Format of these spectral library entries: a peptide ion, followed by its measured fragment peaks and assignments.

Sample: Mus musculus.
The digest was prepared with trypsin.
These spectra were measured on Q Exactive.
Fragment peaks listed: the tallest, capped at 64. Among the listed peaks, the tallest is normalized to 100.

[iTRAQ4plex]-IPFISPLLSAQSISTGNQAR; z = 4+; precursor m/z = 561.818
462.283 ... 100
733.359 ... 49 y7
349.198 ... 40
628.416 ... 37
434.289 ... 37
502.315 ... 26 b3
291.215 ... 24
397.208 ... 24
369.213 ... 24
545.279 ... 20 y5
684.420 ... 19 b5-H2O
145.108 ... 19 intact tag
120.081 ... 18 imm F
784.469 ... 18
175.119 ... 18 y1
709.474 ... 16
258.193 ... 15 b1
485.320 ... 15
615.399 ... 14 b4
404.299 ... 13
533.359 ... 13
414.284 ... 13
697.333 ... 12
646.326 ... 12 y6
136.076 ... 12
653.345 ... 12
912.568 ... 11 b7
540.262 ... 11
301.201 ... 11
211.144 ... 10
642.324 ... 10
238.118 ... 9
598.406 ... 9
702.432 ... 9 b5
201.123 ... 9
183.149 ... 9
266.113 ... 8
517.382 ... 8
173.128 ... 8
185.164 ... 7
933.477 ... 7 y9
496.276 ... 7
727.486 ... 7
147.076 ... 7
641.320 ... 7
776.422 ... 7
476.298 ... 7
198.087 ... 7
228.183 ... 7
351.203 ... 7
646.425 ... 7
321.204 ... 6
234.108 ... 6
130.049 ... 6
499.371 ... 6
767.436 ... 6
589.382 ... 5
427.261 ... 5
379.197 ... 5
478.264 ... 5
245.128 ... 5
391.239 ... 5
427.230 ... 5
488.256 ... 5 y4
Estimated confidence: confident

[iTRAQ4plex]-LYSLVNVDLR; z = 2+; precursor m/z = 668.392
487.227 ... 100
288.203 ... 89 y2
505.238 ... 51
347.168 ... 40
418.205 ... 37
1078.589 ... 33 y9
1191.677 ... 30
175.119 ... 29 y1
145.108 ... 26 intact tag
120.081 ... 20
915.525 ... 20 y8
291.214 ... 19
110.071 ... 18
477.242 ... 16
258.193 ... 15 b1
650.290 ... 14
640.306 ... 14
490.278 ... 13 b3-H2O
508.289 ... 12 b3
136.076 ... 12 imm Y
715.411 ... 11 y6
232.141 ... 11
159.092 ... 11
603.362 ... 10 b4-H2O
230.198 ... 10 a1
458.309 ... 9
271.176 ... 8 y2-NH3
475.227 ... 8
621.374 ... 7 b4
899.431 ... 7
622.297 ... 7
345.225 ... 7
183.149 ... 6
158.092 ... 6 y1-NH3
163.118 ... 6
828.493 ... 5 y7
637.356 ... 5
616.342 ... 5 y5
720.441 ... 5 b5
390.210 ... 5
214.119 ... 5
987.584 ... 4
201.123 ... 4
454.279 ... 4
757.498 ... 4
438.282 ... 4
211.144 ... 4
834.487 ... 4 b6
400.685 ... 4
589.267 ... 4
800.358 ... 4
593.380 ... 4 a4
212.103 ... 3
378.246 ... 3
130.065 ... 3
133.043 ... 3
145.114 ... 3
430.315 ... 3
886.534 ... 3
664.344 ... 3
871.436 ... 3
386.203 ... 3 y3-NH3
421.256 ... 3 b2
459.232 ... 3
Estimated confidence: confident

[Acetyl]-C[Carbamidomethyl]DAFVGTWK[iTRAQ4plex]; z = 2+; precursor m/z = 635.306
318.075 ... 100 b2
389.112 ... 62 b3
291.215 ... 47 y1
203.048 ... 46 b1
227.066 ... 38
477.294 ... 34 y2
734.432 ... 27 y5
617.353 ... 18 y4-H2O
578.343 ... 13 y3
120.081 ... 13 imm F
881.501 ... 13 y6
159.092 ... 11 imm W
175.054 ... 10 a1
361.117 ... 6 a3
536.180 ... 5 b4
145.108 ... 5 intact tag
716.422 ... 5 y5-H2O
219.149 ... 4 int. FV-CO
334.139 ... 4 int. DAF
460.268 ... 3 y2-NH3
662.327 ... 3
863.489 ... 3 y6-H2O
136.076 ... 3
1067.560 ... 3 y8
522.268 ... 3
112.039 ... 3
175.119 ... 3
560.331 ... 3 y3-H2O
228.182 ... 3
952.539 ... 3 y7
187.071 ... 3 int. DA
361.184 ... 2
159.076 ... 2 int. GT
110.071 ... 2
247.144 ... 2 int. FV
191.118 ... 2 int. AF-CO
219.113 ... 2 int. AF
438.283 ... 2
301.198 ... 2
490.176 ... 2
521.215 ... 2
246.194 ... 2
476.292 ... 2
556.300 ... 1
263.139 ... 1
145.114 ... 1
591.337 ... 1
733.431 ... 1
289.118 ... 1
178.211 ... 1
1049.553 ... 1 y8-H2O
371.102 ... 1 b3-H2O
130.065 ... 1
306.144 ... 1
633.362 ... 1
474.267 ... 1
698.414 ... 1
863.351 ... 1
415.241 ... 1
Estimated confidence: confident